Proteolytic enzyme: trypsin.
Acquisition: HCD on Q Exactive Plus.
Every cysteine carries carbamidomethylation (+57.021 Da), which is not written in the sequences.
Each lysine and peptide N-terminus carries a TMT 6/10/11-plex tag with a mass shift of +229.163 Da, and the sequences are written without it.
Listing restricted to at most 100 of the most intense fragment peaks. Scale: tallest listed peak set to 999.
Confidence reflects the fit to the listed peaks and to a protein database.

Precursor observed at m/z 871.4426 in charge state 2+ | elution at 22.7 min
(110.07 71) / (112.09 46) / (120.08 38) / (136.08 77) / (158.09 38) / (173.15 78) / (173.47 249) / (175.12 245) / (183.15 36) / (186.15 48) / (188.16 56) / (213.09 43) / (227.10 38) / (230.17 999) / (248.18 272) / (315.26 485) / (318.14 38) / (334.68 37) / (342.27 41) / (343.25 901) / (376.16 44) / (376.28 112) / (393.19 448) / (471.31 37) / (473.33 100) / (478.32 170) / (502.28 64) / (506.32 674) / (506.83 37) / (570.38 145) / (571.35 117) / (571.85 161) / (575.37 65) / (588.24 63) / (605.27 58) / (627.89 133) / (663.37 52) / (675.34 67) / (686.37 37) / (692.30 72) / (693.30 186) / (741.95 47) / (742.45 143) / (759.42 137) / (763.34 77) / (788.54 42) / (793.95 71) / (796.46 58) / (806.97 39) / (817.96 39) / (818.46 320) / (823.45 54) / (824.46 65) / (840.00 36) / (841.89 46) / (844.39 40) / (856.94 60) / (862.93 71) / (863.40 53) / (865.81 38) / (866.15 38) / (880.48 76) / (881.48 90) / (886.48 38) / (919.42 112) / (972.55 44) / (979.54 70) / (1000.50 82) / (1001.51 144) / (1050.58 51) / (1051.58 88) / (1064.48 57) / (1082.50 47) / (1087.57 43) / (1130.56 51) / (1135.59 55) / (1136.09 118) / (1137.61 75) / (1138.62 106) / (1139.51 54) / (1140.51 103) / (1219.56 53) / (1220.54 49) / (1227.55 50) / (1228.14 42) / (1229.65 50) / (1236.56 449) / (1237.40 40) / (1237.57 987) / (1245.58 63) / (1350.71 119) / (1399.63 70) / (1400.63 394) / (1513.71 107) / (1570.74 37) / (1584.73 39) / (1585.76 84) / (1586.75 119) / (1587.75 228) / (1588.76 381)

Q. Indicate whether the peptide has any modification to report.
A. No, none to report.

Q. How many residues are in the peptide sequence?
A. Its length is 14 residues.

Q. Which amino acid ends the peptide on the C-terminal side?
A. That is arginine (R).

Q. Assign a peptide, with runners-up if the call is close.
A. LYPGYGVASPDMSR (99%)

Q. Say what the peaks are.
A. tag ion 230.17 | b1 343.25 | b2 506.32 | a1 315.26 | y12 1236.56 | y3 393.19 | y1 175.12 | a2 478.32 | y9 919.42 | b9 13C 1138.62 | y7 763.34 | immonium Y 136.08 | b6 880.48 | b9 1137.61 | y6 692.30 | p-NH3^2 862.93 | b7 979.54 | y13 1399.63 | a3 575.37 | y5-NH3 588.24 | y5 605.27 | y10-H2O 1064.48 | y11 1139.51 | b5 823.45 | b8 1050.58 | immonium R-NH3 112.09 | y3-NH3 376.16 | y8-H2O 844.39 | int. YPG 318.14 | y1-NH3 158.09

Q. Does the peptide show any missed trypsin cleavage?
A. Missed cleavages: none.